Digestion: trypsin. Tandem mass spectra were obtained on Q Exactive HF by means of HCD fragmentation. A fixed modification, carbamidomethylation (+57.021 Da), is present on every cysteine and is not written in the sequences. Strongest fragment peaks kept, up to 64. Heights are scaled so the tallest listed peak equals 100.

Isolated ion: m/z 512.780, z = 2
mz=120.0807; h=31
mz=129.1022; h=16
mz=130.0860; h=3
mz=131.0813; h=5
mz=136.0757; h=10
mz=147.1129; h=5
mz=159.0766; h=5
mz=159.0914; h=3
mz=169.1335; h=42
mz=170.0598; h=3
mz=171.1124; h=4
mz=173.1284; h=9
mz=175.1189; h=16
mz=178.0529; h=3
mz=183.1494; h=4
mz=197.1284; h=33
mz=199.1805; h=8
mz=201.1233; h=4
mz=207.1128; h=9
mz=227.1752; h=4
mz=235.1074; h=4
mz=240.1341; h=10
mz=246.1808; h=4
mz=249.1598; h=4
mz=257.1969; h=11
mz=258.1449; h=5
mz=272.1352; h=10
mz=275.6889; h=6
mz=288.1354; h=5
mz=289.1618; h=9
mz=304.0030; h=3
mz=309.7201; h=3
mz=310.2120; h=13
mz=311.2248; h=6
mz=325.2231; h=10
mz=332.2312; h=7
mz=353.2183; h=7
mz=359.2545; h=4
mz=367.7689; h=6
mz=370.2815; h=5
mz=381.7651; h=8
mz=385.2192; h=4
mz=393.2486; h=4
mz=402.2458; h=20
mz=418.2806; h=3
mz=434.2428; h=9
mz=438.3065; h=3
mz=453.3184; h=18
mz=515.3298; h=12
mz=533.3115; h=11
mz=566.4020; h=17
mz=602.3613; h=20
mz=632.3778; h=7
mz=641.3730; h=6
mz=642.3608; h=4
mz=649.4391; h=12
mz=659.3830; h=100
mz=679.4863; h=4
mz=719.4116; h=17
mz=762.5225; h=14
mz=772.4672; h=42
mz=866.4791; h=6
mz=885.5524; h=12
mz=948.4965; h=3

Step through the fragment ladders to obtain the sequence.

In neutral form, the 2+ precursor at m/z 512.780 has a mass of 1023.545 Da.

Reading from the C-terminal end, the y series starts at water plus a proton (19.018):
y1 147.1129: +128.0951 = K
y2 246.1808: +99.0679 = V
y4 434.2428: +188.0620 = a gap that fits G + M, or S + T (order open)
y5 533.3115: +99.0687 = V
y6 632.3778: +99.0663 = V
y7 719.4116: +87.0338 = S
y8 866.4791: +147.0675 = F
Delta mass, final y ion to intact peptide (MH+): 158.07 = a gap that fits A + S, or G + T (order open)

Reading, N- to C-terminus: {158.07}FSVV{188.0620}VK (unresolved stretches are given as masses).

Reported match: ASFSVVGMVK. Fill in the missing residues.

158.07 Da is AS, whose residues add up to 158.069.
188.0620 Da is GM, whose residues add up to 188.062.
Peptide mass: 1023.542 Da (calculated).

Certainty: 99%
Identified fragments: imm(F) (120.0807); y(7)+ (719.4116); y(1)-H2O+ (129.1022); y(5)+ (533.3115); y(4)+ (434.2428); y(6)+ (632.3778); y(8)+ (866.4791); y(1)+ (147.1129); b(2)+ (159.0766); b(3)-H2O+ (288.1354); a(2)+ (131.0813); y(2)+ (246.1808); y(1)-NH3+ (130.0860)
Probably co-isolated: KKPVPVLLGSLLNR (3+), giving y(1)+ (175.1189); b(2)+ (257.1969); y(2)+ (289.1618); y(3)+ (402.2458); b(4)+ (453.3184); y(4)+ (515.3298); y(5)+ (602.3613); b(6)+ (649.4391); y(6)+ (659.3830); b(7)+ (762.5225); y(7)+ (772.4672); y(8)+ (885.5524)